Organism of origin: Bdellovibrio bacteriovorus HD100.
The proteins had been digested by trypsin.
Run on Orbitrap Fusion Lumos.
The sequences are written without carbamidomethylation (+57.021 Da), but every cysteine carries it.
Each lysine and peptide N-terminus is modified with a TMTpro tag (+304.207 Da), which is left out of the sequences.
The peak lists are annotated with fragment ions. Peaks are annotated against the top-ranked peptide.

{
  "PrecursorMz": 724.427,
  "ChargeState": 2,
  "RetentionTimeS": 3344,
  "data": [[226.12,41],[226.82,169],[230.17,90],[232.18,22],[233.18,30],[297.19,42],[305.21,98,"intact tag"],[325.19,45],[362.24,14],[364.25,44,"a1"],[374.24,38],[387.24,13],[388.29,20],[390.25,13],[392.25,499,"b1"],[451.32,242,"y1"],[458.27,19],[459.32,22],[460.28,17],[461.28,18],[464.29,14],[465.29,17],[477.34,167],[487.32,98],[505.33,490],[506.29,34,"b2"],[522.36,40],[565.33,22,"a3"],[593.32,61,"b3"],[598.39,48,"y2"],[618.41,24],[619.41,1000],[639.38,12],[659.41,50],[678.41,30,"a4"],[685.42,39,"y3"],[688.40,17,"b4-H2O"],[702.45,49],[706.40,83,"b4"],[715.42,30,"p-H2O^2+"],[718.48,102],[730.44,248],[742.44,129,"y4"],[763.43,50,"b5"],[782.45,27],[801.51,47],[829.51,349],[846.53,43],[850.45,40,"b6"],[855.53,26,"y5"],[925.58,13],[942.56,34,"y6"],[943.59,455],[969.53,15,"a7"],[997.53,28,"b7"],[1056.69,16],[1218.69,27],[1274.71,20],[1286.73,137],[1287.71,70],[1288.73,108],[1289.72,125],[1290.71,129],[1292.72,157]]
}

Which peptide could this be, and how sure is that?
1. SNSIGSFK, firm
Probable co-eluting peptide: SIPGAVPAK [z=2] - b2 = 505.33, y2 = 522.36, y3 = 619.41, b4 = 659.41, y4 = 718.48, b5 = 730.44, b6 = 829.51, y6 = 846.53, y7 = 943.59